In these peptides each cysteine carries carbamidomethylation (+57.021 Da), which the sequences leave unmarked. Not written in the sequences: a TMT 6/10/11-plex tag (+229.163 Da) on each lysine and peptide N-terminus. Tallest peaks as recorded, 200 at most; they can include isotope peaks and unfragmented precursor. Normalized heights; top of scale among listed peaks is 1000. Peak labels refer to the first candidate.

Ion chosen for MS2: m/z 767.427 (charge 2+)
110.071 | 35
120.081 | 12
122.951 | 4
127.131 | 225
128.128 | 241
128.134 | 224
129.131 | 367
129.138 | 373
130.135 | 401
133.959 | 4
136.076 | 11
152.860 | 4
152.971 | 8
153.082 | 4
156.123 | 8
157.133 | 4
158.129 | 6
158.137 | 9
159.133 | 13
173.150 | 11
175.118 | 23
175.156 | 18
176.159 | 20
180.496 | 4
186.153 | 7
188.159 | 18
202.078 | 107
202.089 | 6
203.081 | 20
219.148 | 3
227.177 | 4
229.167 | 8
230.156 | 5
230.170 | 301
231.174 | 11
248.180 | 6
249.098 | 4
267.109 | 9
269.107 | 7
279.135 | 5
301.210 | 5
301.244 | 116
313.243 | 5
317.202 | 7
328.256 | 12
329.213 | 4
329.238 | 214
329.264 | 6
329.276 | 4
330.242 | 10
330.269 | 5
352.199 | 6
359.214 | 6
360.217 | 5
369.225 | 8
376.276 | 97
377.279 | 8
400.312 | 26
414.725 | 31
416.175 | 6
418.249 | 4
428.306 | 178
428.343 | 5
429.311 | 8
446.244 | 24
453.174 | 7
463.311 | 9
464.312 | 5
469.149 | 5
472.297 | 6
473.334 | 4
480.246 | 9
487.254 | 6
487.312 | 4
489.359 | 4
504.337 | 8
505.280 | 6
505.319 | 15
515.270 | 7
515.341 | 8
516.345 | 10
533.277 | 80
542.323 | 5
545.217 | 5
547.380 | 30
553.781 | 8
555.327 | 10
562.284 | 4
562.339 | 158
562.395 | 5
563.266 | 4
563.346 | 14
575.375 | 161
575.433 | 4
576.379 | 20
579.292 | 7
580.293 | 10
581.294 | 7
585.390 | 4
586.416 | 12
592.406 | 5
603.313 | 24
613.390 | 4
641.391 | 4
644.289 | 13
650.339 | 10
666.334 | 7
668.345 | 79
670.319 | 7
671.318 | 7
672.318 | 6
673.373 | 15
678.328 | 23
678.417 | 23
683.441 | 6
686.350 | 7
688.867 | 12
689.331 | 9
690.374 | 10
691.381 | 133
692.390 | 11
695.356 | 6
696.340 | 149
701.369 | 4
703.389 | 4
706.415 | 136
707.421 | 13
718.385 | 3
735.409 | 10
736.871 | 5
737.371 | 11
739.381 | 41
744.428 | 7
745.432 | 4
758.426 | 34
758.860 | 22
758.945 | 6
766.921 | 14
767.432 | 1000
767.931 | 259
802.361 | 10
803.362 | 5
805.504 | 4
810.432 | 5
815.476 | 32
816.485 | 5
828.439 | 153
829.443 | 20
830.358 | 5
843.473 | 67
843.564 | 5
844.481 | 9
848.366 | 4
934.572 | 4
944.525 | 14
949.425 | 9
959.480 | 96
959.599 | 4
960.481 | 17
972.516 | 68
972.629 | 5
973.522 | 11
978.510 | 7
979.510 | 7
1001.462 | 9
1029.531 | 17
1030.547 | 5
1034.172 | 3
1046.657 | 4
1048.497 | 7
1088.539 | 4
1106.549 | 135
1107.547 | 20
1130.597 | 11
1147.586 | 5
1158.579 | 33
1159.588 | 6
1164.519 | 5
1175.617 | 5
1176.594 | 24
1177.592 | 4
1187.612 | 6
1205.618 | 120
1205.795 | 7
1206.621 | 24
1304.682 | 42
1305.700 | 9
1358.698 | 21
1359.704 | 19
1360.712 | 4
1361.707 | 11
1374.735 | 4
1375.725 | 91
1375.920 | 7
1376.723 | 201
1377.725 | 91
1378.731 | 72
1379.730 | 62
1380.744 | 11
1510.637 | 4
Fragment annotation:
* 767.432 = prec^2
* 130.135 = reporter ion
* 129.138 = reporter ion
* 129.131 = reporter ion
* 230.170 = cleaved tag
* 767.931 = prec^2 isotope
* 128.128 = reporter ion
* 127.131 = reporter ion
* 128.134 = reporter ion
* 329.238 = b1
* 428.306 = b2
* 575.375 = b3
* 562.339 = y3
* 828.439 = y5
* 706.415 = b4
* 1106.549 = y7
* 691.381 = y4
* 1205.618 = y8
* 301.244 = a1
* 376.276 = y1
* 959.480 = y6
* 972.516 = b6
* 843.473 = b5
* 110.071 = imm. H
* 758.426 = prec-H2O^2
* 1158.579 = b8
* 815.476 = a5
* 414.725 = y5^2
* 547.380 = a3
* 400.312 = a2
* 1206.621 = y8 isotope
* 603.313 = y8^2
* 678.417 = a4
* 576.379 = b3 isotope
* 829.443 = y5 isotope
* 1107.547 = y7 isotope
* 1029.531 = b7
* 960.481 = y6 isotope
* 505.319 = y2
* 673.373 = y4-H2O
* 563.346 = y3 isotope
* 944.525 = a6
* 707.421 = b4 isotope
* 120.081 = imm. F
* 692.390 = y4 isotope
* 973.522 = b6 isotope
* 231.174 = cleaved tag isotope
* 330.242 = b1 isotope
* 480.246 = y6^2
* 844.481 = b5 isotope
* 267.109 = int(HE)
* 553.781 = y7^2
* 429.311 = b2 isotope
* 377.279 = y1 isotope
* 269.107 = int(MH)
* 515.270 = b7^2
* 453.174 = int(HEGE)
* 1187.612 = y8-H2O
* 1159.588 = b8 isotope
* 416.175 = int(FMH)
* 810.432 = y5-H2O
* 545.217 = int(FMHE)
* 816.485 = a5 isotope
* 1088.539 = y7-H2O
* 249.098 = int(HE-H2O)
* 487.312 = y2-H2O
Putative peptide: VVFMHEGEK
Probability correct: 0.99
Formula: C64[13C]8H114N14[15N]2O18S | Calculated mass: 1532.8427 Da | Explained intensity: 75% | Backbone bonds with an ion: 8 of 8 | Residues whose order the peaks leave open: none

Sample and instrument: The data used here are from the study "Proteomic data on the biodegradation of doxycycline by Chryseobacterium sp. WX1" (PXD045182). The sample under study is from Chryseobacterium sp. P567. Conditions of this sample: strain: WX1; material: cells; time: 24 h; medium: doxycycline degradation medium. The digestion used trypsin. Run on Orbitrap Exploris 480, fragmented with HCD.